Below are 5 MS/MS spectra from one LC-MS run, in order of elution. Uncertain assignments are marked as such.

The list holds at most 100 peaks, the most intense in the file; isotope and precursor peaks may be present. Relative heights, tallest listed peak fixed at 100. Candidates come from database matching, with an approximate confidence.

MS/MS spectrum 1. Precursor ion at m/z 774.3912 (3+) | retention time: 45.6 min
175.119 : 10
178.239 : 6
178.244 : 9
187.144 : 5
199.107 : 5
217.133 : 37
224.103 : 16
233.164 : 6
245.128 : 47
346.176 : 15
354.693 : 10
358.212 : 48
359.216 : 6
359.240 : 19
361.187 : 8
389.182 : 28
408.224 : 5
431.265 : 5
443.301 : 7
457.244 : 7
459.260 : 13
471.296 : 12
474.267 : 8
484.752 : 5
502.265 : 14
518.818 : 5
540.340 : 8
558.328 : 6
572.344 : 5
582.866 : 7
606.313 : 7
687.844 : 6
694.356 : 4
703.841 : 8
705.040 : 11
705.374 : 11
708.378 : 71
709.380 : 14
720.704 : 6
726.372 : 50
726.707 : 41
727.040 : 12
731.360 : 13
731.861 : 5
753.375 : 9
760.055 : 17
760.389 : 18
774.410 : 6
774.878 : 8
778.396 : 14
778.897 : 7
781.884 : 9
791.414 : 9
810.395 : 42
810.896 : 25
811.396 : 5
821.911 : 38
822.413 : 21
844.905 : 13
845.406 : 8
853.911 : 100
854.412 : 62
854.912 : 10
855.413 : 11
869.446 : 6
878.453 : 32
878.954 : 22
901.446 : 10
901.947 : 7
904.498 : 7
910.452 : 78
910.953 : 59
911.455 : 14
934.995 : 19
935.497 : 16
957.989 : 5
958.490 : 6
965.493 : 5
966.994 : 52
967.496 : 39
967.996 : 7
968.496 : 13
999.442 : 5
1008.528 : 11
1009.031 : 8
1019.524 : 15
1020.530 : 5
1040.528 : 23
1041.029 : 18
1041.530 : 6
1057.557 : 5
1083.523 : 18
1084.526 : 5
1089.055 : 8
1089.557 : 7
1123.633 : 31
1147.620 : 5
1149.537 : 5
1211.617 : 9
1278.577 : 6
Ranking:
- [Carbamyl]-TPFLLSGTSYKDLM[Oxidation]PHDLAR - 90%
Mods: carbamylation on the N-terminus and oxidation on M14; Molecular formula: C103H161N27O32S; From protein: Trifunctional enzyme subunit beta, mitochondrial (HADHB, P55084)
Fragment matches: 175.119 -> y1, 359.240 -> y3, 474.267 -> y4, 708.378 -> y6, 354.693 -> y6²⁺, 484.752 -> y8²⁺, 1083.523 -> y9, 1211.617 -> y10, 606.313 -> y10²⁺, 687.844 -> y11²⁺, 731.360 -> y12²⁺, 781.884 -> y13²⁺, 810.395 -> y14²⁺, 853.911 -> y15²⁺, 910.452 -> y16²⁺, 966.994 -> y17²⁺, 1040.528 -> y18²⁺, 1089.055 -> y19²⁺, 726.372 -> y19³⁺, 389.182 -> b3, 502.265 -> b4, 457.244 -> y4-NH3, 346.176 -> y6-NH3²⁺, 791.414 -> y7-CH4SO, 904.498 -> y8-CH4SO, 1019.524 -> y9-CH4SO, 1147.620 -> y10-CH4SO, 778.396 -> y14-CH4SO²⁺, 821.911 -> y15-CH4SO²⁺, 844.905 -> y15-H2O²⁺, 878.453 -> y16-CH4SO²⁺, 901.446 -> y16-H2O²⁺, 934.995 -> y17-CH4SO²⁺, 957.989 -> y17-H2O²⁺, 1008.528 -> y18-CH4SO²⁺, 224.103 -> b2-H2O, 361.187 -> a3, 217.133 -> int(PF-CO), 245.128 -> int(PF), 358.212 -> int(PFL), 471.296 -> int(PFLL), 558.328 -> int(PFLLS), 359.216 -> int(PFL)+i, 709.380 -> y6+i, 726.707 -> y19³⁺+i, 727.040 -> y19³⁺+2i, 731.861 -> y12²⁺+i, 778.897 -> y14-CH4SO²⁺+i, 810.896 -> y14²⁺+i, 811.396 -> y14²⁺+2i, 822.413 -> y15-CH4SO²⁺+i, 845.406 -> y15-H2O²⁺+i, 854.412 -> y15²⁺+i, 854.912 -> y15²⁺+2i, 855.413 -> y15²⁺+3i, 878.954 -> y16-CH4SO²⁺+i, 901.947 -> y16-H2O²⁺+i, 910.953 -> y16²⁺+i, 911.455 -> y16²⁺+2i, 935.497 -> y17-CH4SO²⁺+i, 958.490 -> y17-H2O²⁺+i, 967.496 -> y17²⁺+i, 967.996 -> y17²⁺+2i, 968.496 -> y17²⁺+3i, 1009.031 -> y18-CH4SO²⁺+i, 1020.530 -> y9-CH4SO+i, 1041.029 -> y18²⁺+i, 1041.530 -> y18²⁺+2i, 1084.526 -> y9+i, 1089.557 -> y19²⁺+i

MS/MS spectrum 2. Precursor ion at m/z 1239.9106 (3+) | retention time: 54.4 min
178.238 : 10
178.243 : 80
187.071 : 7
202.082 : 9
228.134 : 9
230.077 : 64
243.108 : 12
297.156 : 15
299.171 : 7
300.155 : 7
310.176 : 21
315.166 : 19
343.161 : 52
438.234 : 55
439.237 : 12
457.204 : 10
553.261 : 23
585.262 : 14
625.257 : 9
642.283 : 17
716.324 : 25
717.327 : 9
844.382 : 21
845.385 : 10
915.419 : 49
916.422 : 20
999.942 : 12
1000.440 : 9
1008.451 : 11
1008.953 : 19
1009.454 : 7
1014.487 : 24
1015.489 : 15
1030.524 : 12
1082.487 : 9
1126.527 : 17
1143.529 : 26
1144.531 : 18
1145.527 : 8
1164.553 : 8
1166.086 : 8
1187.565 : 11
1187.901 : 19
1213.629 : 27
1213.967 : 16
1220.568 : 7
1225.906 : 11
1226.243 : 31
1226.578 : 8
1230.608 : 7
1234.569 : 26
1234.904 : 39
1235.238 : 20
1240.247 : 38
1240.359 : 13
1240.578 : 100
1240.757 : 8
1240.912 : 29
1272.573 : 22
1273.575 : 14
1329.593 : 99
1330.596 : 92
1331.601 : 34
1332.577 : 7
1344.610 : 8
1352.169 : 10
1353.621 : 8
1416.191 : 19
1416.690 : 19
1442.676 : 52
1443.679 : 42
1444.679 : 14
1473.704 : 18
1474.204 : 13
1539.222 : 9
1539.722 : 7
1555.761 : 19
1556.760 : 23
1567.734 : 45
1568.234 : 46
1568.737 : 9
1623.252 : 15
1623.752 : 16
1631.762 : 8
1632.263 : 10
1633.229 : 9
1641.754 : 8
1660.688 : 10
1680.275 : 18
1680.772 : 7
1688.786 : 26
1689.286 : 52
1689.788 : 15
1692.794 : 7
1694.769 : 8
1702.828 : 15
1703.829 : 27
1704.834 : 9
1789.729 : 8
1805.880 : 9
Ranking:
- [Carbamyl]-DAINQGMDEELERDEKVFLLGEEVAQYDGAYK - 90%
Mods: carbamylation on the N-terminus; Molecular formula: C160H245N41O59S; From protein: Pyruvate dehydrogenase E1 component subunit beta, mitochondrial (PDHB, P11177)
Fragment matches: 310.176 -> y2, 438.234 -> y4, 553.261 -> y5, 716.324 -> y6, 844.382 -> y7, 915.419 -> y8, 1014.487 -> y9, 1143.529 -> y10, 1272.573 -> y11, 1329.593 -> y12, 1442.676 -> y13, 1555.761 -> y14, 1702.828 -> y15, 230.077 -> b2, 343.161 -> b3, 457.204 -> b4, 585.262 -> b5, 642.283 -> b6, 1008.451 -> b17²⁺, 625.257 -> b6-NH3, 999.942 -> b17-NH3²⁺, 202.082 -> a2, 315.166 -> a3, 187.071 -> int(GE), 228.134 -> int(IN), 243.108 -> int(NQ), 299.171 -> int(AIN), 300.155 -> int(LGE), 439.237 -> y4+i, 717.327 -> y6+i, 845.385 -> y7+i, 916.422 -> y8+i, 1000.440 -> b17-NH3²⁺+i, 1008.953 -> b17²⁺+i, 1009.454 -> b17²⁺+2i, 1015.489 -> y9+i, 1144.531 -> y10+i, 1145.527 -> y10+2i, 1273.575 -> y11+i, 1330.596 -> y12+i, 1331.601 -> y12+2i, 1443.679 -> y13+i, 1444.679 -> y13+2i, 1556.760 -> y14+i, 1703.829 -> y15+i, 1704.834 -> y15+2i

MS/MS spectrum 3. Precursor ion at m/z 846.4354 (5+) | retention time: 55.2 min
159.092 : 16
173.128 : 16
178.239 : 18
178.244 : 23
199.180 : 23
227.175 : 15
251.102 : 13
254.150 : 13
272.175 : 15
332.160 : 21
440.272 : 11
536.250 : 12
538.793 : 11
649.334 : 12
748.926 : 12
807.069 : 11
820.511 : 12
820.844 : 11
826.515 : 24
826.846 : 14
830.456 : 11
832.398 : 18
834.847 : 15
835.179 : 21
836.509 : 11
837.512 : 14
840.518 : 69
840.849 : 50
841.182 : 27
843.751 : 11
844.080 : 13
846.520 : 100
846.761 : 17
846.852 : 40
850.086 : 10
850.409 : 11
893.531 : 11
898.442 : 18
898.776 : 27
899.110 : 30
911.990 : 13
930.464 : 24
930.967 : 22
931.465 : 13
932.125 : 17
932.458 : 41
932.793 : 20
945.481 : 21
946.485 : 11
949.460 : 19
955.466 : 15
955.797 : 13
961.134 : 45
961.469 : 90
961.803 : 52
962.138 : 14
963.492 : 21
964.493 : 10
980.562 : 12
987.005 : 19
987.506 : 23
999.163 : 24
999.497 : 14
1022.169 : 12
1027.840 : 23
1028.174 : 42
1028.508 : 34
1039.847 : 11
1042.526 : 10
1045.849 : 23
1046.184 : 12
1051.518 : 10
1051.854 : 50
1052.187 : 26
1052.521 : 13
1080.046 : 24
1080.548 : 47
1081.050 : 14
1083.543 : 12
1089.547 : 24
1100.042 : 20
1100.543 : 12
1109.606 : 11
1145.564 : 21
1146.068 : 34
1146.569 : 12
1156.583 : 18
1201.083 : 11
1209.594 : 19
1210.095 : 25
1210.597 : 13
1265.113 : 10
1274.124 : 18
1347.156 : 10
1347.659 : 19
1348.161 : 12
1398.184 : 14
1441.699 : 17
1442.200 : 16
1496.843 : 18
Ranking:
- YSVWIGGSILASLSTFQQMWISKQEYDESGPSIVHRK - 90%
Mods: none; Molecular formula: C192H291N49O57S
Fragment matches: 440.272 -> y3, 836.509 -> y7, 893.531 -> y8, 980.562 -> y9, 1109.606 -> y10, 930.464 -> y16²⁺, 987.005 -> y17²⁺, 1080.046 -> y18²⁺, 1145.564 -> y19²⁺, 1209.594 -> y20²⁺, 1347.156 -> y22²⁺, 898.442 -> y22³⁺, 932.125 -> y23³⁺, 961.134 -> y24³⁺, 1027.840 -> y26³⁺, 1051.518 -> y27³⁺, 251.102 -> b2, 536.250 -> b4, 649.334 -> b5, 850.409 -> b8, 963.492 -> b9, 1201.083 -> y20-NH3²⁺, 1265.113 -> y21-NH3²⁺, 332.160 -> b3-H2O, 832.398 -> b8-H2O, 945.481 -> b9-H2O, 159.092 -> Imm-W, 898.776 -> y22³⁺+i, 899.110 -> y22³⁺+2i, 930.967 -> y16²⁺+i, 931.465 -> y16²⁺+2i, 932.458 -> y23³⁺+i, 932.793 -> y23³⁺+2i, 946.485 -> b9-H2O+i, 961.469 -> y24³⁺+i, 961.803 -> y24³⁺+2i, 962.138 -> y24³⁺+3i, 964.493 -> b9+i, 987.506 -> y17²⁺+i, 1028.174 -> y26³⁺+i, 1028.508 -> y26³⁺+2i, 1080.548 -> y18²⁺+i, 1081.050 -> y18²⁺+2i, 1146.068 -> y19²⁺+i, 1146.569 -> y19²⁺+2i, 1210.095 -> y20²⁺+i, 1210.597 -> y20²⁺+2i, 1347.659 -> y22²⁺+i, 1348.161 -> y22²⁺+2i

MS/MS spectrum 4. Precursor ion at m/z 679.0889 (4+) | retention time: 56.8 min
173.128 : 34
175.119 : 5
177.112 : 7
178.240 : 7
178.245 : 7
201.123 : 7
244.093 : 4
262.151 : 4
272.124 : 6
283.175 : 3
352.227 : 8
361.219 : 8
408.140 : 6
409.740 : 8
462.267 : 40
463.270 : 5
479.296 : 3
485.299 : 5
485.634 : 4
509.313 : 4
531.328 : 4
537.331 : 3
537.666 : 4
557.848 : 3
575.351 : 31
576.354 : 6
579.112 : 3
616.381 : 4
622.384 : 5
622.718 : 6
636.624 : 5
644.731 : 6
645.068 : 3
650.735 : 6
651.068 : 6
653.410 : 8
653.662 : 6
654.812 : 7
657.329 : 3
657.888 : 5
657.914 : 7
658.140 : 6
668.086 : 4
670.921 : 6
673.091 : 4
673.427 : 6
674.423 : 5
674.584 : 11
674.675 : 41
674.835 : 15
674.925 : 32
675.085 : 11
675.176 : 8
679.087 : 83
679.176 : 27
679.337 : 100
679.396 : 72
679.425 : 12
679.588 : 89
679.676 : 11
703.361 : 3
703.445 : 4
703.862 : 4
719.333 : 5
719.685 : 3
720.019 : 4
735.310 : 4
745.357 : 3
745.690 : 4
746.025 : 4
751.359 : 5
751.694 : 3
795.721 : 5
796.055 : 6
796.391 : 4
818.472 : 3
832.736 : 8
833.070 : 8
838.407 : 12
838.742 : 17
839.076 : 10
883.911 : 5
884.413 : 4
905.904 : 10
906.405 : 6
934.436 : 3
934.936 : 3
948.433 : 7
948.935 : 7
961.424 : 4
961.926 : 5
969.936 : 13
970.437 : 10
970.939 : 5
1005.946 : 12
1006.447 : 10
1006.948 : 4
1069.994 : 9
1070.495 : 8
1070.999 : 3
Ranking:
- SLQDIIAILGMDELSEEDKLTVSR plus a potassium ion in place of a proton (+37.956 Da), site not determined - 90%
From protein: ATP synthase F(1) complex subunit beta, mitochondrial (ATP5F1B, P06576)
Fragment matches: 175.119 -> y1, 262.151 -> y2, 361.219 -> y3, 462.267 -> y4, 575.351 -> y5, 703.445 -> y6, 352.227 -> y6²⁺, 818.472 -> y7, 409.740 -> y7²⁺, 703.361 -> y12²⁺, 719.685 -> y19³⁺, 795.721 -> y21³⁺, 838.407 -> y22³⁺, 657.329 -> y23⁴⁺, 201.123 -> b2, 1069.994 -> b19²⁺, 173.128 -> a2, 674.584 -> p-H2O⁴⁺, 674.835 -> p-NH3⁴⁺, 679.087 -> p⁴⁺, 463.270 -> y4+i, 576.354 -> y5+i, 675.085 -> p-NH3⁴⁺+i, 679.337 -> p⁴⁺+i, 679.588 -> p⁴⁺+2i, 703.862 -> y12²⁺+i, 720.019 -> y19³⁺+i, 796.055 -> y21³⁺+i, 796.391 -> y21³⁺+2i, 838.742 -> y22³⁺+i, 839.076 -> y22³⁺+2i, 1070.495 -> b19²⁺+i, 1070.999 -> b19²⁺+2i

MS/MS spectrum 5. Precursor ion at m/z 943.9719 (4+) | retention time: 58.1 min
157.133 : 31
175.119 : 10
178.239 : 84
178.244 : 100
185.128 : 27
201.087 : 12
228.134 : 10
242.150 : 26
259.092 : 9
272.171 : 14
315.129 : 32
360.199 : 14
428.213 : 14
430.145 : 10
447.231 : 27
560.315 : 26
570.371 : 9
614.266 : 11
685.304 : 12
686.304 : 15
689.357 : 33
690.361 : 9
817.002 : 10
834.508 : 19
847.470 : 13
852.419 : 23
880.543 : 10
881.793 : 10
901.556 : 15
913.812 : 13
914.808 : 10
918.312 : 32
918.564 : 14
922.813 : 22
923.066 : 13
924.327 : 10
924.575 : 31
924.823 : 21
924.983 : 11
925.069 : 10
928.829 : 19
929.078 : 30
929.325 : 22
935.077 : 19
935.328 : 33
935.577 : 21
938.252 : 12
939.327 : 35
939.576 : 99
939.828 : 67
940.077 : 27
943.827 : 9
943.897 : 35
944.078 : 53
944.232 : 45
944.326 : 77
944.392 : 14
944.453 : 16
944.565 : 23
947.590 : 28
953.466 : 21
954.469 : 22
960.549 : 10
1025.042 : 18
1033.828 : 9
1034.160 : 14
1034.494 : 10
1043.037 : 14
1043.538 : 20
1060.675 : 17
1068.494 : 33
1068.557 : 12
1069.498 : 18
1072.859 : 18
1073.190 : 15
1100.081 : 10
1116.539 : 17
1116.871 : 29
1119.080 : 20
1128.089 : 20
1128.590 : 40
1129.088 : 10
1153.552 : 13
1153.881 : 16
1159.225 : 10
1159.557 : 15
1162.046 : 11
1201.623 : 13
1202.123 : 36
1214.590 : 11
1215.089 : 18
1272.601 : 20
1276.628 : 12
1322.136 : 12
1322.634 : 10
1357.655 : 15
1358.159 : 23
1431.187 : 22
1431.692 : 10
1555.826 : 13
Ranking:
- ALLQMVQQFAVDFEKRIEGSGDQ[Deamidated]IDTYELSGGAR - 75%
- ALLQMVQQFAVDFEKR[Deamidated]IEGSGDQIDTYELSGGAR - 10%
- something unlisted - 15%
The site of the modification is ambiguous.
Fragment matches, assuming the first: 175.119 -> y1, 360.199 -> y4, 447.231 -> y5, 560.315 -> y6, 689.357 -> y7, 852.419 -> y8, 953.466 -> y9, 1068.494 -> y10, 1215.089 -> y22²⁺, 1272.601 -> y23²⁺, 1322.136 -> y24²⁺, 1357.655 -> y25²⁺, 1431.187 -> y26²⁺, 954.469 -> y26³⁺, 1072.859 -> y29³⁺, 1116.539 -> y30³⁺, 1159.225 -> y31³⁺, 185.128 -> b2, 157.133 -> a2, 690.361 -> y7+i, 1069.498 -> y10+i, 1073.190 -> y29³⁺+i, 1116.871 -> y30³⁺+i, 1159.557 -> y31³⁺+i, 1322.634 -> y24²⁺+i, 1358.159 -> y25²⁺+i, 1431.692 -> y26²⁺+i

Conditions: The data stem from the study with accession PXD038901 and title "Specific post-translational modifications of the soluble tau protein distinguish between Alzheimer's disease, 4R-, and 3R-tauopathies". Origin (species): Homo sapiens. Digestion of the proteins employed trypsin. Measured on Orbitrap Fusion Lumos (HCD).